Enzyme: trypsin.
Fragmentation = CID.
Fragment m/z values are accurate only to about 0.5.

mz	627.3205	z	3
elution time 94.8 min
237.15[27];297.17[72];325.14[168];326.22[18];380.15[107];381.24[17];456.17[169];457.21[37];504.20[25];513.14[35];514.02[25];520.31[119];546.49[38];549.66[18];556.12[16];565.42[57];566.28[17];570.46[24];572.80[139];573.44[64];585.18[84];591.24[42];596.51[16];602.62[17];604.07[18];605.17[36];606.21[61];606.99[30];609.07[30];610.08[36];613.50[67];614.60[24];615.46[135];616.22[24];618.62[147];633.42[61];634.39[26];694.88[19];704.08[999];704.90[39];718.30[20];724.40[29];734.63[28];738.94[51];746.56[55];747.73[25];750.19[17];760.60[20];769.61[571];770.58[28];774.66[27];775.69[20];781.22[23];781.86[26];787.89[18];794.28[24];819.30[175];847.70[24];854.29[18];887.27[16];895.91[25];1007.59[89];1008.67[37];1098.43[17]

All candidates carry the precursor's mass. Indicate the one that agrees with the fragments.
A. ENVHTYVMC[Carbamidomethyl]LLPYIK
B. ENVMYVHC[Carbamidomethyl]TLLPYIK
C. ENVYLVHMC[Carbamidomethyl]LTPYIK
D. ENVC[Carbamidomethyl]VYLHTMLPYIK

It is B, ENVMYVHC[Carbamidomethyl]TLLPYIK.

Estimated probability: 99%
Marked peaks:
325.14: b3-H2O
456.17: b4-H2O
520.31: y4
572.80: y9^2
615.46: b10-H2O^2 or y5-H2O
633.42: y5
634.39: y5 isotope
704.08: y11^2
746.56: y6
747.73: y6 isotope
769.61: y12^2
819.30: y13^2
847.70: y7
1007.59: y8
1008.67: y8 isotope